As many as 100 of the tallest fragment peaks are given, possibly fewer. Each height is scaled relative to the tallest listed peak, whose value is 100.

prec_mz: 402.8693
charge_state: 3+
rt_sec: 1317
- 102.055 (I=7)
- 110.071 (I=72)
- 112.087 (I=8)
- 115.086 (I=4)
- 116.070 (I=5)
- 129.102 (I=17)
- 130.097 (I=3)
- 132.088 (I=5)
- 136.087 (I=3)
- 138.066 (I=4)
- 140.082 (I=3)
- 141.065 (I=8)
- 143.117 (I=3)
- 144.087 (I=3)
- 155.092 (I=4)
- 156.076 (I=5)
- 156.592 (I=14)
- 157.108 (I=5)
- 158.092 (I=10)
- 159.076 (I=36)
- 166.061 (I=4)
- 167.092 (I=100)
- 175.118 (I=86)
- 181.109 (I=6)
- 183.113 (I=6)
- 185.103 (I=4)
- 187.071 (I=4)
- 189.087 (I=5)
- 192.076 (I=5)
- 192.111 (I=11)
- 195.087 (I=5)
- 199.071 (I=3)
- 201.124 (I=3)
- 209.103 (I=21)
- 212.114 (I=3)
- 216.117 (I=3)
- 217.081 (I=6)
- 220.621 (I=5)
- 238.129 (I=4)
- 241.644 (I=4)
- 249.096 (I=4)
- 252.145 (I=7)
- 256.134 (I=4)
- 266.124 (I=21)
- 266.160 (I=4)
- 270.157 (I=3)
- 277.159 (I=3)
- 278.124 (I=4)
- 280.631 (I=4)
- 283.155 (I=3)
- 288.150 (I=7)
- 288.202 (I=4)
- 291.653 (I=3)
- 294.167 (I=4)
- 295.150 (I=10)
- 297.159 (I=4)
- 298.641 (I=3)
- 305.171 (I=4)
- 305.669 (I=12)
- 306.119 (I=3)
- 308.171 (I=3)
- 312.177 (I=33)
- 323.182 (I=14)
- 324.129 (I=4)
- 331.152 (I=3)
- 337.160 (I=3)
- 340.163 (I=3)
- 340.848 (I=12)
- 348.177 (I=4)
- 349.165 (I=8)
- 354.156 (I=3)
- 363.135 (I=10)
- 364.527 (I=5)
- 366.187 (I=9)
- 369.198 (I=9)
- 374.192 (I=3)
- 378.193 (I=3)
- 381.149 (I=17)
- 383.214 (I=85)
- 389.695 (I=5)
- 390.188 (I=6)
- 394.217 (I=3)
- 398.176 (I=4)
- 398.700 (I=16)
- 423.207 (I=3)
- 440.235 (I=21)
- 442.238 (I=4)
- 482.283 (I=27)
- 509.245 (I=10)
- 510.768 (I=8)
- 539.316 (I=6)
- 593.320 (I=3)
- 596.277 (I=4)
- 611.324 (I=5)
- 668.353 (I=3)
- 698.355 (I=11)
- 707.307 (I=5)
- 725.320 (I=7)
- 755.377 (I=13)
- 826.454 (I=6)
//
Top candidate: DAH(+57.02)KSEVAHR [55%] / DAHK(+57.02)SEVAHR [10%]
What each peak is (best match):
y1: 175.118
y3: 383.214
imm. H: 110.071
a2: 159.076
y2: 312.177
y4: 482.283
internal-AH: 209.103
internal-AH(+57.02): 266.124
b3: 381.149
y2^2+: 156.592
internal-H(+57.02)K: 323.182
y8^3+: 340.848
y6: 698.355
y3^2+: 192.111
b4: 509.245
y2-NH3: 295.150
y1-NH3: 158.092
y3-NH3: 366.187
y8^2+: 510.768
imm. R-NH3: 112.087
b6: 725.320
imm. E: 102.055
internal-SE: 217.081
y7: 826.454
internal-AH-CO: 181.109
b6-H2O: 707.307
y5: 611.324
y1-H2O: 157.108
internal-SE-CO: 189.087
y9^3+: 364.527
b2: 187.071
b5: 596.277
y5-H2O^2+: 297.159
internal-AH(+57.02)-CO: 238.129
y4^2+: 241.644
y2-H2O: 294.167
internal-AH(+57.02)K: 394.217
b6-H2O^2+: 354.156
internal-SE-H2O: 199.071
b5^2+: 298.641
internal-VAH: 308.171

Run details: Species in the dataset: Mycobacterium tuberculosis and Homo sapiens. Experimental condition: extract: FASP tryptic digest. Proteolysis was carried out with trypsin. The spectra come from Q Exactive, and fragmentation was by HCD.